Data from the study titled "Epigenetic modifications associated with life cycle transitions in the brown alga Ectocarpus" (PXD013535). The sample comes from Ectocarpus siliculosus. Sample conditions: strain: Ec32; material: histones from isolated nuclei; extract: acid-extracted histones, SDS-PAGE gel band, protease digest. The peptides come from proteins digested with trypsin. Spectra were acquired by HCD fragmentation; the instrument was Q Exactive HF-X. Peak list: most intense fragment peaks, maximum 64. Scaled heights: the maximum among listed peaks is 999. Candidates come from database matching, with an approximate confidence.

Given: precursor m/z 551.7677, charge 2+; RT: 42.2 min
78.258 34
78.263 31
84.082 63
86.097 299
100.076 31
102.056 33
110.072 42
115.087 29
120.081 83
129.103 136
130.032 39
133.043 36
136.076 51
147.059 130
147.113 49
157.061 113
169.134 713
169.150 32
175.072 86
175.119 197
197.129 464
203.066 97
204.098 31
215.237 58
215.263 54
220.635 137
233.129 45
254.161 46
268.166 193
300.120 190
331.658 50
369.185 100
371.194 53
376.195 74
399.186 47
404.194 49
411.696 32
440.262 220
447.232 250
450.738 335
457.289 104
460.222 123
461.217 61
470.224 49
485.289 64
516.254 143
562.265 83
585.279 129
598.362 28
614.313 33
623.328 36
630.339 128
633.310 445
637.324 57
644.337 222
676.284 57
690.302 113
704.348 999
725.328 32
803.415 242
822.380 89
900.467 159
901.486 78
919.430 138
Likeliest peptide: SDPVAWANSR (near certain)
Mods: none
Molecular formula: C47H71N15O16
Matched intensity: 41%
Backbone bonds with an ion: 7 of 9
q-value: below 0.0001
Protein's organism: Ectocarpus siliculosus
Peaks accounted for: 175.07: a2, 175.12: y1, 203.07: b2, 268.17: int. PVA, 300.12: b3, 371.19: a4, 376.20: y3, 399.19: b4, 447.23: y4, 450.74: y8^2+, 470.22: b5, 633.31: y5, 704.35: y6, 803.42: y7, 900.47: y8